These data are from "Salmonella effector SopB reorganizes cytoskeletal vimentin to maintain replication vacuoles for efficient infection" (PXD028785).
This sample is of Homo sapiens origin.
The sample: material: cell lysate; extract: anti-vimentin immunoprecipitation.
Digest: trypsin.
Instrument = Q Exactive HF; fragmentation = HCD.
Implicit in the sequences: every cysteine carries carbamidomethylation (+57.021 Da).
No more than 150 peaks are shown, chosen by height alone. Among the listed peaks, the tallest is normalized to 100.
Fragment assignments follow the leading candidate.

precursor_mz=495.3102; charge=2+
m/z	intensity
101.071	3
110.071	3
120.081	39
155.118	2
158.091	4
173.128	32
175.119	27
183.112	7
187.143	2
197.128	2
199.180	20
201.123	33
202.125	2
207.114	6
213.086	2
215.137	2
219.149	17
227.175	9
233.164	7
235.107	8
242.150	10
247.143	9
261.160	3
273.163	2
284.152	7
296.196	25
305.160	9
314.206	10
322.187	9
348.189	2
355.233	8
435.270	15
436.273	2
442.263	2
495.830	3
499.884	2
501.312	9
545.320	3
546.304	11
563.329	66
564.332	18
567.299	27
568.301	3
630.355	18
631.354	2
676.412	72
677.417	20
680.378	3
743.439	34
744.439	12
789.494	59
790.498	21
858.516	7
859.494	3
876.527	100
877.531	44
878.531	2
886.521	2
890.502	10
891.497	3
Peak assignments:
ion	m/z
y1 +R	175.119
y2 +F	322.187
y3 +I	435.270
y4 +Q	563.329
y5 +I	676.412
y6 +L	789.494
y7 +S	876.527
b2 +IS	201.123
b3 +L	314.206
y1-NH3	158.091
y2-NH3	305.160
y4-H2O	545.320
y4-NH3	546.304
y7-H2O	858.516
y7-NH3	859.494
b2-H2O	183.112
b3-H2O	296.196
a2	173.128
internal LI-CO	199.180
internal LI	227.175
internal IF-CO	233.164
internal IQ	242.150
internal IF	261.160
internal LIQ	355.233
internal SLIQ	442.263
immonium Q	101.071
immonium F	120.081
b2+i	202.125
y3+i	436.273
y4+i	564.332
y5+i	677.417
y6+i	790.498
y7+i	877.531
y7+2i	878.531
Best candidate: ISLIQIFR (very high)
Elemental formula: C47H80N12O11 | Bond coverage: 7 of 7 | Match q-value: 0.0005 | Organism: Homo sapiens
Another precursor seems to contribute: VFLENVIR, charge 2, m/z 495.29; its peaks: b2 247.143, y4 501.312, y5 630.355, y6 743.439, y7 890.502